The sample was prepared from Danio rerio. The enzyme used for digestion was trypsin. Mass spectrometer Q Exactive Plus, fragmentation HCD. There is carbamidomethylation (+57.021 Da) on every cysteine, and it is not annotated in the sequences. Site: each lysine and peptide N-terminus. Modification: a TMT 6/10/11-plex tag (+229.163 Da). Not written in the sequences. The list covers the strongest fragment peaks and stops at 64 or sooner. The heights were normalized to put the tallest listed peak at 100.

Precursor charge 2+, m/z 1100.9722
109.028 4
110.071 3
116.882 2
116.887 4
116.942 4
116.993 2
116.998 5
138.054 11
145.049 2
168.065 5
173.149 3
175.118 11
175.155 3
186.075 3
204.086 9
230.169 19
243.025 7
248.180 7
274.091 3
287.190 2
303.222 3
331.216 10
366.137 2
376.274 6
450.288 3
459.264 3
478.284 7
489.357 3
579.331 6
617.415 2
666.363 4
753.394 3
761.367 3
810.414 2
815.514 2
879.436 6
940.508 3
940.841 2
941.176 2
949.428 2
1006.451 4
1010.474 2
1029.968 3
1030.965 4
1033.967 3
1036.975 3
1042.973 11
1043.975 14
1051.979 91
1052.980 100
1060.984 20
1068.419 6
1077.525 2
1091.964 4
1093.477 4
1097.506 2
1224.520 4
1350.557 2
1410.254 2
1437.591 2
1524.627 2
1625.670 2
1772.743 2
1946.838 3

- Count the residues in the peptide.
  The peptide is 21 residues long.

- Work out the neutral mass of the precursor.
  Mass (neutral) 2199.930 Da, computed as (m/z − 1.00728) × 2.

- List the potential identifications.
  TFTSSGS[Phospho]MSGGMGGGMGGGIR
Reliability: 0.99

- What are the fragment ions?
  175.118 -> y1 | 230.169 -> cleaved tag | 303.222 -> a1 | 331.216 -> b1 | 450.288 -> a2 | 459.264 -> y5 | 478.284 -> b2 | 579.331 -> b3 | 666.363 -> b4 | 753.394 -> b5 | 761.367 -> y9 | 810.414 -> b6 | 879.436 -> b7-H3PO4 | 949.428 -> y11 | 1006.451 -> y12 | 1010.474 -> b8-H3PO4 | 1051.979 -> precursor-H3PO4²⁺ | 1091.964 -> precursor-H2O²⁺ | 1093.477 -> y13 | 1097.506 -> b9-H3PO4 | 1224.520 -> y14 | 1350.557 -> y16-H3PO4 | 1437.591 -> y17-H3PO4 | 1524.627 -> y18-H3PO4 | 1625.670 -> y19-H3PO4 | 1772.743 -> y20-H3PO4

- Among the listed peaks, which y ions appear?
  y1, y5, y9, y11, y12, y13 and y14.

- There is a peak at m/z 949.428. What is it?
  The identity of the m/z 949.428 peak is y11: the last 11 residues (GMGGGMGGGIR), charge 1+.